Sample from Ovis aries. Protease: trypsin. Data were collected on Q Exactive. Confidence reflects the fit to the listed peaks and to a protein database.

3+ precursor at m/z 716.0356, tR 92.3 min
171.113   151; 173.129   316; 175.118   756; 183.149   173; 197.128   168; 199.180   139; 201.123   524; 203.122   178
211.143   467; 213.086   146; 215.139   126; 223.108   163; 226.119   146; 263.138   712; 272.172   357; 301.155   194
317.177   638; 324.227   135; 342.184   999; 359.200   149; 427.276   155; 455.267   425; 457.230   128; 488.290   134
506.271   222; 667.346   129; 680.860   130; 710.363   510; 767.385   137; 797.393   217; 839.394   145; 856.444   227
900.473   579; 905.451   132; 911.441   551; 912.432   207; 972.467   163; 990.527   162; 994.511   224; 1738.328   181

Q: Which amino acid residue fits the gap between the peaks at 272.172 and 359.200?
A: The residue matching the gap of 87.028 is serine (S), residue mass 87.032.

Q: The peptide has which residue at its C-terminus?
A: R (arginine).

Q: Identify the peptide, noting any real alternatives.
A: LPELQQAVDQINSGFFSPR
ID confidence: 0.98

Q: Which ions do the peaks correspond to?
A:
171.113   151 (unknown); 173.129   316 (unknown); 175.118   756 (y(1)); 183.149   173 (a(2)); 197.128   168 (unknown); 199.180   139 (unknown); 201.123   524 (unknown); 203.122   178 (unknown)
211.143   467 (b(2)); 213.086   146 (unknown); 215.139   126 (unknown); 223.108   163 (unknown); 226.119   146 (unknown); 263.138   712 (unknown); 272.172   357 (y(2)); 301.155   194 (unknown)
317.177   638 (unknown); 324.227   135 (unknown); 342.184   999 (unknown); 359.200   149 (y(3)); 427.276   155 (unknown); 455.267   425 (unknown); 457.230   128 (unknown); 488.290   134 (unknown)
506.271   222 (y(4)); 667.346   129 (unknown); 680.860   130 (unknown); 710.363   510 (y(6)); 767.385   137 (unknown); 797.393   217 (y(7)); 839.394   145 (unknown); 856.444   227 (unknown)
900.473   579 (unknown); 905.451   132 (unknown); 911.441   551 (y(8)); 912.432   207 (unknown); 972.467   163 (unknown); 990.527   162 (unknown); 994.511   224 (b(9)); 1738.328   181 (unknown)

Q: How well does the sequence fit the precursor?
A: Theoretical m/z = 716.0358, thus error = -0.2 ppm.

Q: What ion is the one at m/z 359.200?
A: m/z 359.200 corresponds to y(3), i.e. the last 3 residues (SPR), charge 1+.

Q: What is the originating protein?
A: Glycogen phosphorylase, brain form (PYGB, Q5MIB6), residues 736 to 754 (other genes whose proteins hold it: 1).